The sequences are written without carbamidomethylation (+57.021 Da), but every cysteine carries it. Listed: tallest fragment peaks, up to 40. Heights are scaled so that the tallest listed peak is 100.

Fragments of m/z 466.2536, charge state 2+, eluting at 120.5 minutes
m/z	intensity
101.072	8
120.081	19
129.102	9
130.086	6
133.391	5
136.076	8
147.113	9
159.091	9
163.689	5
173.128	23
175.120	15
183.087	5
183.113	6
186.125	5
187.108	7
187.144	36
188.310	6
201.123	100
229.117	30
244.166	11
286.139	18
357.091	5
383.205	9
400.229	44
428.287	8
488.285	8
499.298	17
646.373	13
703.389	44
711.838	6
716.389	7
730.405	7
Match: DLGFVPGAR
Certainty: firm
Modifications: none
Chemical formula: C42H66N12O12
Mass error: +0.4 ppm
Cleavages seen: 5 of 8
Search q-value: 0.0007
Observed mass: 930.493 Da
Marked peaks:
120.081,immonium F
175.120,y1
201.123,a2
229.117,b2
286.139,b3
383.205,y4-NH3
400.229,y4
499.298,y5
646.373,y6
703.389,y7

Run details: Sample from Physcomitrium patens. Conditions of this sample: material: protonema; treatment: high light; time: 1 h; mixed genotypes: wild type background (plastid roGFP2 sensor line) and gr1 knockout. Proteins were cut into peptides with trypsin. Recorded with HCD fragmentation (instrument: Q Exactive).